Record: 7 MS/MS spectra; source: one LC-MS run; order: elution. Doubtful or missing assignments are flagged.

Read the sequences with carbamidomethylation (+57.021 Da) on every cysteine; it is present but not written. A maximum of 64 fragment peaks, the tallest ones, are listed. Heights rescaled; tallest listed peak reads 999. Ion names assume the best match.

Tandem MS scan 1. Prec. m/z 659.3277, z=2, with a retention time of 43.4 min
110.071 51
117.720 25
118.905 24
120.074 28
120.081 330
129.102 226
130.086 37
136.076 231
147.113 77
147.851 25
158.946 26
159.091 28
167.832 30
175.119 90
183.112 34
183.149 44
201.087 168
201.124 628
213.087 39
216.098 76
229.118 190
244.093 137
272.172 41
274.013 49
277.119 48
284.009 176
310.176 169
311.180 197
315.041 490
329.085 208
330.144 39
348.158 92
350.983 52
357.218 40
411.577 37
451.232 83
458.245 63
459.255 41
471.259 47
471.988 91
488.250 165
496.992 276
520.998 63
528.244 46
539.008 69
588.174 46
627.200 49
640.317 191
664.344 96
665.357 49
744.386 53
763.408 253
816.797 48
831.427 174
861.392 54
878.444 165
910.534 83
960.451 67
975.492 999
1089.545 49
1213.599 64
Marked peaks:
| m/z | ion |
|---|---|
| 175.12 | y1 +R |
| 451.23 | y3 +FQ(deam) |
| 664.34 | y5 +NV |
| 763.41 | y6 +V |
| 878.44 | y7 +D |
| 975.49 | y8 +P |
| 488.25 | y8(2+) |
| 1089.55 | y9 +N |
| 229.12 | b2 +DL |
| 201.12 | a2 |
| 213.09 | internal PD |
| 277.12 | internal FQ(deam) |
| 120.08 | imm(F) |
Ranked matches:
- DLNPDVNVFQ(deam)R: good, 95%
Calculated mass: 1316.6361 Da; Error: +3.6 ppm; Bond coverage: 7 of 10; Protein: V-type proton ATPase 116 kDa subunit a 1 (ATP6V0A1, Q93050); Residues: 39-49; Taxon: Homo sapiens

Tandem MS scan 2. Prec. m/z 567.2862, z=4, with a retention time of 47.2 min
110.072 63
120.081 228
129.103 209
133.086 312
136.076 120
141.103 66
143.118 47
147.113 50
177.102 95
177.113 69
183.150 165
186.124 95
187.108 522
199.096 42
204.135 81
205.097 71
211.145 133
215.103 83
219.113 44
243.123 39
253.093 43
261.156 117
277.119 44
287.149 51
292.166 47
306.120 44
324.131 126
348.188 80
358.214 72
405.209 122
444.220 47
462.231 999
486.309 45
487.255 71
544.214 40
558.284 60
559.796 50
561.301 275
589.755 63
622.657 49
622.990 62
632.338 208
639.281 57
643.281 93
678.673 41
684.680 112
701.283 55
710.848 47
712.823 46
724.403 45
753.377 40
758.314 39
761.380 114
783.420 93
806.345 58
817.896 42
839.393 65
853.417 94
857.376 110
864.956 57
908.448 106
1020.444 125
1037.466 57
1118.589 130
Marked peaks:
| m/z | ion |
|---|---|
| 147.11 | y1 +K |
| 204.14 | y2 +G |
| 261.16 | y3 +G |
| 348.19 | y4 +S |
| 405.21 | y5 +G |
| 462.23 | y6 +G |
| 561.30 | y7 +V |
| 632.34 | y8 +A |
| 761.38 | y9 +E |
| 908.45 | y10 +F |
| 1118.59 | y12 +PL |
| 559.80 | y12(2+) |
| 783.42 | y16(2+) |
| 864.96 | y17(2+) +Y |
| 622.66 | y18(3+) +H |
| 684.68 | y20(3+) +AD |
| 215.10 | b2 +N(deam)V |
| 701.28 | b6 |
| 758.31 | b7 +G |
| 857.38 | b8 +V |
| 1020.44 | b9 +Y |
| 753.38 | b13(2+) |
| 817.90 | b14(2+) +E |
| 853.42 | b15(2+) +A |
| 129.10 | y1-H2O |
| 186.12 | y2-H2O |
| 444.22 | y6-H2O |
| 187.11 | a2 |
| 183.15 | internal PL-CO |
| 211.15 | internal PL |
| 253.09 | internal DH |
| 277.12 | internal FE |
| 292.17 | internal YK |
| 324.13 | internal ADH |
| 358.21 | internal PLF |
| 486.31 | internal KPLF |
| 487.26 | internal PLFE |
| 110.07 | imm(H) |
| 120.08 | imm(F) |
| 136.08 | imm(Y) |
| 622.99 | y18(3+)+i |
Ranked matches:
- N(deam)VADHYGVYKPLFEAVGGSGGK: firm, 99%
Calculated mass: 2265.1066 Da; Error: +4.0 ppm; Bond coverage: 18 of 21; Protein: V-type proton ATPase subunit d 2 (ATP6V0D2, Q8N8Y2); Residues: 266-287; Taxon: Homo sapiens

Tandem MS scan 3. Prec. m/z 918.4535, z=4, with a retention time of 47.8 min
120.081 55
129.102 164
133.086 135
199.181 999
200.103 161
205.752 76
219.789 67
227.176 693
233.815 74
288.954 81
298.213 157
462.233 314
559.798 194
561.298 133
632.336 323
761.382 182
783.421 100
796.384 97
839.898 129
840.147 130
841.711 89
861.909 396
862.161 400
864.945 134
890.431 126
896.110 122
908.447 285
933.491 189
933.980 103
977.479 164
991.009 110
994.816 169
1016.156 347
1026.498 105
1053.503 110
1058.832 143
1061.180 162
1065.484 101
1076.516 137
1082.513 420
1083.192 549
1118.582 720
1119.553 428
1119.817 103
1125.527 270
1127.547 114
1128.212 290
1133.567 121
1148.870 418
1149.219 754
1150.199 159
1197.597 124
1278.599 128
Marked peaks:
| m/z | ion |
|---|---|
| 462.23 | y6 |
| 561.30 | y7 +V |
| 632.34 | y8 +A |
| 761.38 | y9 +E |
| 908.45 | y10 +F |
| 1118.58 | y12 +PL |
| 559.80 | y12(2+) |
| 783.42 | y16(2+) |
| 864.95 | y17(2+) +Y |
| 933.49 | y18(2+) +H |
| 991.01 | y19(2+) +D |
| 1026.50 | y20(2+) +A |
| 977.48 | y27(3+) |
| 1058.83 | y29(3+) +ED |
| 1082.51 | y30(3+) +A |
| 1148.87 | y32(3+) +AQ |
| 861.91 | y32(4+) |
| 227.18 | b2 +LL |
| 298.21 | b3 +A |
| 1053.50 | b18(2+) |
| 129.10 | y1-H2O |
| 890.43 | y10-H2O |
| 199.18 | a2 |
| 200.10 | internal AQ |
| 120.08 | imm(F) |
| 862.16 | y32(4+)+i |
Ranked matches:
- LLAQAEDFDQM(ox)KNVADHYGVYKPLFEAVGGSGGK: good, 90%
Calculated mass: 3669.7773 Da; Error: +2.1 ppm; Bond coverage: 16 of 33; Protein: V-type proton ATPase subunit d 2 (ATP6V0D2, Q8N8Y2); Residues: 254-287; Taxon: Homo sapiens

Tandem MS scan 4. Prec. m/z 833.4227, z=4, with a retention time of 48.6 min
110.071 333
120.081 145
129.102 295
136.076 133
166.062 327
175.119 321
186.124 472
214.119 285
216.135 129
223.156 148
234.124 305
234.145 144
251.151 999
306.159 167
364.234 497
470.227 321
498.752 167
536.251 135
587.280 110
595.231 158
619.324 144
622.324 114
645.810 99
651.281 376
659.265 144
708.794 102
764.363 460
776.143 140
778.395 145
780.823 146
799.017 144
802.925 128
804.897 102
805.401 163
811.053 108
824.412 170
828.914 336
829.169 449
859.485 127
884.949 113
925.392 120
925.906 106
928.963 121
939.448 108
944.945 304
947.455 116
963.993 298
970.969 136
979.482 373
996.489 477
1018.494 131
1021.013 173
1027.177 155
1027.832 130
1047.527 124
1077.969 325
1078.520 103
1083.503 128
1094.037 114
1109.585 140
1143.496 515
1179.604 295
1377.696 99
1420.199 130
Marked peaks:
| m/z | ion |
|---|---|
| 175.12 | y1 +R |
| 306.16 | y2 +M |
| 536.25 | y4 +TE |
| 651.28 | y5 +D |
| 764.36 | y6 +I |
| 979.48 | y8 +SK |
| 1179.60 | y10 +TV |
| 802.93 | y14(2+) |
| 619.32 | y16(3+) +NH |
| 963.99 | y17(2+) +A |
| 1027.18 | y27(3+) |
| 804.90 | y28(4+) +H |
| 251.15 | b2 +IH |
| 364.23 | b3 +L |
| 645.81 | b11(2+) |
| 970.97 | b17(2+) |
| 223.16 | a2 |
| 828.91 | precursor-NH3(4+) |
| 216.14 | internal SK |
| 110.07 | imm(H) |
| 120.08 | imm(F) |
| 136.08 | imm(Y) |
| 829.17 | precursor-NH3(4+)+i |
Ranked matches:
- IHLQTTDYGNFLANHTNPLTVSKIDTEMR as its M+1 isotope: good, 90%
Calculated mass: 3328.6510 Da; Bond coverage: 15 of 28; Protein: V-type proton ATPase subunit d 2 (ATP6V0D2, Q8N8Y2); Residues: 47-75; Taxon: Homo sapiens

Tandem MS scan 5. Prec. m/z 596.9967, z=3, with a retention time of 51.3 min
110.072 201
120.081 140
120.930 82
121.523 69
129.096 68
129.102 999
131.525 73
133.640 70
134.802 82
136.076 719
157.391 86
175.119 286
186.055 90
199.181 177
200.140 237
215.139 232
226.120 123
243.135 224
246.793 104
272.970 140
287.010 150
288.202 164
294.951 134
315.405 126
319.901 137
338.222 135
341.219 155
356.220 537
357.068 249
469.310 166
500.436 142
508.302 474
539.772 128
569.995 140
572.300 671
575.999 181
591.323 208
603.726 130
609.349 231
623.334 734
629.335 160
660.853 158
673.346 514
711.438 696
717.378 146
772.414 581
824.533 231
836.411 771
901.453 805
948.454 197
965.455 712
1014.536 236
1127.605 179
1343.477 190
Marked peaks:
| m/z | ion |
|---|---|
| 175.12 | y1 +R |
| 288.20 | y2 +L |
| 572.30 | y4 +HM(ox) |
| 673.35 | y5 +T |
| 836.41 | y6 +Y |
| 965.46 | y7 +E |
| 539.77 | y8(2+) +I |
| 717.38 | y11(2+) +LEL |
| 469.31 | b4 |
| 711.44 | b6 +EL |
| 356.22 | b6(2+) |
| 824.53 | b7 +I |
| 609.35 | b10(2+) +EYT |
| 508.30 | y4-CH4SO |
| 772.41 | y6-CH4SO |
| 901.45 | y7-CH4SO |
| 1014.54 | y8-CH4SO |
| 226.12 | b2-NH3 |
| 338.22 | b3-H2O |
| 591.32 | precursor-NH3(3+) |
| 215.14 | internal LE-CO |
| 243.14 | internal LE |
| 341.22 | internal NLL |
| 110.07 | imm(H) |
| 136.08 | imm(Y) |
Ranked matches:
- KNLLELIEYTHM(ox)LR: firm, 99%
Calculated mass: 1787.9604 Da; Error: +4.4 ppm; Bond coverage: 9 of 13; Protein: V-type proton ATPase 116 kDa subunit a 2 (ATP6V0A2, Q9Y487); Residues: 120-133; Taxon: Homo sapiens

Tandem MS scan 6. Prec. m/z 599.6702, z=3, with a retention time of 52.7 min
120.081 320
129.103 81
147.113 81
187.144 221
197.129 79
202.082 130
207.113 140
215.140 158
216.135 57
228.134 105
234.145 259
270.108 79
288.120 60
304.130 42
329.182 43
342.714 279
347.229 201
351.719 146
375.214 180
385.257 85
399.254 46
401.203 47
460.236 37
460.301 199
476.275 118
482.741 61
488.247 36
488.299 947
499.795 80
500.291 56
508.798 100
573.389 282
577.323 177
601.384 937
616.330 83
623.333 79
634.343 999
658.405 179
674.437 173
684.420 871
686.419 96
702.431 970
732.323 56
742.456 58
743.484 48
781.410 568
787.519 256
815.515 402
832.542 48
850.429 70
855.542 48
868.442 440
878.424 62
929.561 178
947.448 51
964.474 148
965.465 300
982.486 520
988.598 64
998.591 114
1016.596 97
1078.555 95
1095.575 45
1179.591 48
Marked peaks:
| m/z | ion |
|---|---|
| 147.11 | y1 +K |
| 234.15 | y2 +S |
| 347.23 | y3 +L |
| 476.28 | y4 +E |
| 577.32 | y5 +T |
| 634.34 | y6 +G |
| 781.41 | y7 +F |
| 868.44 | y8 +S |
| 982.49 | y9 +N |
| 1095.58 | y10 +L |
| 375.21 | b3 +RAF |
| 488.30 | b4 +I |
| 601.38 | b5 +I |
| 702.43 | b6 +T |
| 351.72 | b6(2+) |
| 815.52 | b7 +L |
| 929.56 | b8 +N |
| 1016.60 | b9 +S |
| 508.80 | b9(2+) |
| 129.10 | y1-H2O |
| 216.14 | y2-H2O |
| 616.33 | y6-H2O |
| 850.43 | y8-H2O |
| 964.47 | y9-H2O |
| 965.47 | y9-NH3 |
| 482.74 | y9-H2O(2+) |
| 1179.59 | y11-NH3 |
| 684.42 | b6-H2O |
| 342.71 | b6-H2O(2+) |
| 399.25 | b7-H2O(2+) |
| 499.80 | b9-H2O(2+) |
| 500.29 | b9-NH3(2+) |
| 460.30 | a4 |
| 573.39 | a5 |
| 674.44 | a6 |
| 787.52 | a7 |
| 988.60 | a9 |
| 187.14 | internal IT-CO |
| 197.13 | internal IT-H2O |
| 202.08 | internal NS |
| 215.14 | internal IT |
| 228.13 | internal LN |
| 270.11 | internal GTE-H2O |
| 288.12 | internal GTE |
| 329.18 | internal TLN |
| 401.20 | internal GTEL |
| 120.08 | imm(F) |
Ranked matches:
- RAFIITLNSFGTELSK: tentative, 50%
- RAFIITINSFGTELSK: tentative, 50%
The sequence fits with Ile and with Leu.

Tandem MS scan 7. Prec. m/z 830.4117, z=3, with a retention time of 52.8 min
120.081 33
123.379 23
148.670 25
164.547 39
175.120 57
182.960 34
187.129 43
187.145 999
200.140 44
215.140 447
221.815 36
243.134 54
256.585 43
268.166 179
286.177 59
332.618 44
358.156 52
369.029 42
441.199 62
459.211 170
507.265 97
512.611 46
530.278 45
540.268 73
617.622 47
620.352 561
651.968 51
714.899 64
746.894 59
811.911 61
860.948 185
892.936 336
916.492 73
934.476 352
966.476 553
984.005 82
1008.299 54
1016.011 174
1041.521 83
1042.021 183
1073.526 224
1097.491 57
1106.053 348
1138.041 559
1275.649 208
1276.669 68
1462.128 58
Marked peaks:
| m/z | ion |
|---|---|
| 175.12 | y1 +R |
| 507.27 | y4 +AFN |
| 620.35 | y5 +L |
| 746.89 | y12(2+) |
| 892.94 | y14(2+) +YE |
| 966.48 | y15(2+) +F |
| 1016.01 | y16(2+) +V |
| 1073.53 | y17(2+) +D |
| 1138.04 | y18(2+) +E |
| 215.14 | b2 +TL |
| 459.21 | b4 +ED |
| 860.95 | y14-CH4SO(2+) |
| 934.48 | y15-CH4SO(2+) |
| 1041.52 | y17-CH4SO(2+) |
| 1106.05 | y18-CH4SO(2+) |
| 441.20 | b4-H2O |
| 540.27 | b5-H2O |
| 187.15 | a2 |
| 243.13 | internal LE |
| 120.08 | imm(F) |
| 1042.02 | y17-CH4SO(2+)+i |
Ranked matches:
- TLEDVFYEREVQM(ox)NVLAFNR: good, 90%
Calculated mass: 2488.2057 Da; Error: +3.1 ppm; Bond coverage: 9 of 19; Protein: V-type proton ATPase subunit d 2 (ATP6V0D2, Q8N8Y2); Residues: 288-307; Taxon: Homo sapiens

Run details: Sample organism: Homo sapiens. The digesting enzyme was trypsin. The spectra were recorded with HCD fragmentation.